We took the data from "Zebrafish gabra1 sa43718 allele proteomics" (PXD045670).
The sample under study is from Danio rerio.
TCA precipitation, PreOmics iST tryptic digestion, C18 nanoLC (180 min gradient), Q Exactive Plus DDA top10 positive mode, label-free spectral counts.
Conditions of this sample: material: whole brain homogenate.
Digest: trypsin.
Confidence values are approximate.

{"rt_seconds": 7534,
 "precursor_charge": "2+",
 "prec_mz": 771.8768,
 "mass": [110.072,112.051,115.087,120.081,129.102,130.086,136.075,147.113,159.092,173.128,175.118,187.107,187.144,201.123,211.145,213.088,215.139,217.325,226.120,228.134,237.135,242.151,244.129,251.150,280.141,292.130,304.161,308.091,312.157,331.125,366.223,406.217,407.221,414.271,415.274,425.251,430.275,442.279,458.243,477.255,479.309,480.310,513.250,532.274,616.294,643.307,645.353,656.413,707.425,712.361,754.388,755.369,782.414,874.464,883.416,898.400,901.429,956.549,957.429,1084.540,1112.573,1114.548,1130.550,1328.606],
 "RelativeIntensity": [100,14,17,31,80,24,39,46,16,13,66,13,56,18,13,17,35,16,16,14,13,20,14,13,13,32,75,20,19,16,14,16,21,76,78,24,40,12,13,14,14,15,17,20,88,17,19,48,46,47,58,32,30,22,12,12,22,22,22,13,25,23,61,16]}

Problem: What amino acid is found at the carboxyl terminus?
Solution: Arginine (R).

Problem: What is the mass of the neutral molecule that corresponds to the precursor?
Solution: Multiplying (m/z − 1.00728) by 2 gives a neutral mass of 1541.739 Da.

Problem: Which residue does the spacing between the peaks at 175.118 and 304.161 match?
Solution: Difference 129.043, in line with glutamate (E) (residue mass 129.043).

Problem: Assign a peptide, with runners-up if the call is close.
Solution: TLEDSSQHILDER (prob. 99%)

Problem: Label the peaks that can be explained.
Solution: 110.072 imm H | 175.118 y_1 | 187.144 a_2 | 215.139 b_2 | 304.161 y_2 | 532.274 y_4 | 645.353 y_5 | 782.414 y_6 | 1084.540 y_9 | 1328.606 y_11

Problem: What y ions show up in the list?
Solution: y1, y2, y4, y5, y6, y9 and y11.